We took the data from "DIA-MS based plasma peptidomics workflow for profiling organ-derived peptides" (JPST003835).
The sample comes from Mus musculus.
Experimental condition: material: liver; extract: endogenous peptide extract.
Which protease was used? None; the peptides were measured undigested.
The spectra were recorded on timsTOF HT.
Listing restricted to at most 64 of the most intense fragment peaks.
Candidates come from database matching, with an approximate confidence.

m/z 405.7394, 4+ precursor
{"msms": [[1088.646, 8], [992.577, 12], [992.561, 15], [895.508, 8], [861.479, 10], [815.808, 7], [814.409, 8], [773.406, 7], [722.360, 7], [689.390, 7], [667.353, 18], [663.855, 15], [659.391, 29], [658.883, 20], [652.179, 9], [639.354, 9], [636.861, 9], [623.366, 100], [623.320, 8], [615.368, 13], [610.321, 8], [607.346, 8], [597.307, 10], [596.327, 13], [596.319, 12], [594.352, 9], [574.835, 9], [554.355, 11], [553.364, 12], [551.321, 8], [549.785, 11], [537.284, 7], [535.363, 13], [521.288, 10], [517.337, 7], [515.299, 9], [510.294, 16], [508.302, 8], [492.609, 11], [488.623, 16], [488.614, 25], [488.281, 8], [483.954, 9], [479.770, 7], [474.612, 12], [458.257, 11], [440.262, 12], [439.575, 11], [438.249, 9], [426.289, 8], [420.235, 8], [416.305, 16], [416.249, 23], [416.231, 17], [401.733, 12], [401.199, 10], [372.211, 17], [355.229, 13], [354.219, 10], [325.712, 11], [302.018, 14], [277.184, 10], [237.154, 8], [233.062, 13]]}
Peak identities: y4++ at 277.184, y5++ at 325.712, y6++ at 354.219, y3 at 416.305, internal GPHK at 420.235, internal PRPS at 438.249, y9-NH3++ at 488.281, y13+++ at 488.614, y4 at 553.364, y10++ at 574.835, internal PRPSTG at 596.319, y11++ at 623.366, y12++ at 658.883, y8 at 895.508, y9 at 992.561
Shortlist: {"GVFAPRPSTGPHKLR": "90%"}
Modifications: none; Monoisotopic mass: 1618.9056 Da; Share of listed intensity explained: 33%; Backbone bonds with an ion: 10 of 14; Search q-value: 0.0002; Protein's organism: Mus musculus; Measured neutral mass: 1618.928 Da; Residues whose order the peaks leave open: G1-V2, S8-T9, K13-R15